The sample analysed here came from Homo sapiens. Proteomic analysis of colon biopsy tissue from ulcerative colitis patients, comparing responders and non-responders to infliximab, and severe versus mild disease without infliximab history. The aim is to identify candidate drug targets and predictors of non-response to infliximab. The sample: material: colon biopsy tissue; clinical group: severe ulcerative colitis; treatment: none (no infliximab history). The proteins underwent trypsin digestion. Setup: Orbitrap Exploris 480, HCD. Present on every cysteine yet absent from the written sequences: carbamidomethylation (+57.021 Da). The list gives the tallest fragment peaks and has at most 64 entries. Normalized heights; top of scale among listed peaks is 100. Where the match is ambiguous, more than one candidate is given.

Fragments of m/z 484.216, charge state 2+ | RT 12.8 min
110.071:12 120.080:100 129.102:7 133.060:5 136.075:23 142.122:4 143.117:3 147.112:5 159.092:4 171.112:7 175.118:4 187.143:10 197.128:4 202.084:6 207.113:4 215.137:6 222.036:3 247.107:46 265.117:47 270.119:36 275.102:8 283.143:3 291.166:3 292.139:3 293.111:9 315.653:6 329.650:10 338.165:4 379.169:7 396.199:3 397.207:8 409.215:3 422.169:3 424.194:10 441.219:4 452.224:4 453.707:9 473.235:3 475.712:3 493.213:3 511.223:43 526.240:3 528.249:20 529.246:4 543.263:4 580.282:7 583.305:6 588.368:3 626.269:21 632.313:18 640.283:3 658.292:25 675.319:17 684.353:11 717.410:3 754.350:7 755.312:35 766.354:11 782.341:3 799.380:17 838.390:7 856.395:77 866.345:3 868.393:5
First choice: EYFSK(+43.01)HN
ID confidence: high
Chemical formula: C43H58N12O14
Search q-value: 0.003
Species: Homo sapiens
Assignments:
120.08 immonium F
265.12 a2
511.22 y4-NH3
270.12 y2
658.29 y5-NH3
136.08 immonium Y
528.25 y4
675.32 y5
110.07 immonium H
424.19 y3-NH3
329.65 y5-NH3++
293.11 b2
275.10 b2-H2O
838.39 y6
133.06 y1
338.17 y5++
441.22 y3
543.26 internal-FSK(+43.01)H
396.20 internal-SK(+43.01)H
422.17 b3-H2O